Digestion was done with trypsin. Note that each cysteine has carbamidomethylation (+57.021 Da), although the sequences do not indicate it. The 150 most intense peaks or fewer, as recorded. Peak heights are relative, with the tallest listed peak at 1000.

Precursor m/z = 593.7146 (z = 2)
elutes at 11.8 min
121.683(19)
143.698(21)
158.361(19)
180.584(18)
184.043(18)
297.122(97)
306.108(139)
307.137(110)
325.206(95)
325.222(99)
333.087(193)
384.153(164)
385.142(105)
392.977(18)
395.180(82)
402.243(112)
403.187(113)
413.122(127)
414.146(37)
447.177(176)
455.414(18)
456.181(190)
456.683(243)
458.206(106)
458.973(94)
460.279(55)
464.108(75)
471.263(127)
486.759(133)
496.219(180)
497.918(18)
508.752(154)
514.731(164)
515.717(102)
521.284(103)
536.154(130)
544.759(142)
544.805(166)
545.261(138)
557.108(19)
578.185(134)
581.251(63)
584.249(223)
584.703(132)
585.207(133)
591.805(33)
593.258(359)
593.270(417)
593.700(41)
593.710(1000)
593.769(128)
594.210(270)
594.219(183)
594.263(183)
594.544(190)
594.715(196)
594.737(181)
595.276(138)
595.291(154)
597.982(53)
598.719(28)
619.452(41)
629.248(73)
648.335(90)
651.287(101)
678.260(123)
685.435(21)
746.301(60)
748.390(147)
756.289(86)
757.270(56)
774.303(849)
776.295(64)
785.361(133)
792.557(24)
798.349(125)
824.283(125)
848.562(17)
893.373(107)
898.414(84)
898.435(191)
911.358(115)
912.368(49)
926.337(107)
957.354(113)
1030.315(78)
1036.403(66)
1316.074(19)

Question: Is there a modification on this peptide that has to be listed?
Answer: The answer is yes: phosphorylation on Y7.

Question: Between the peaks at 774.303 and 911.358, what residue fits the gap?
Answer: Here the gap is 137.055, a match for histidine (H) with its residue mass of 137.059.

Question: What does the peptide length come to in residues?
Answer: Residue count: 8.

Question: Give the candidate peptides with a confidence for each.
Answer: CDHPVCY[Phospho]R
How sure: 0.98

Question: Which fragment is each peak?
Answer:
precursor^2	593.71
y(5)	774.30
precursor^2 M+1	594.21
y(6)^2	456.18
y(3)	578.19
precursor-NH3^2	585.21
precursor-H2O^2	584.70
b(3)	413.12
y(6)	911.36
b(6)^2	385.14
y(5)-NH3	757.27
y(6) M+1	912.37

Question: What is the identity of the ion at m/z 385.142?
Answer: The annotation at m/z 385.142 is b(6)^2, which stands for the first 6 residues (CDHPVC), charge 2+.

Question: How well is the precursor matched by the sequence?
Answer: Theoretical m/z = 593.7121, thus error = +4.2 ppm.

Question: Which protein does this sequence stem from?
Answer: E3 ubiquitin-protein ligase ZNF598 (ZNF598, Q86UK7), residues 44 to 51.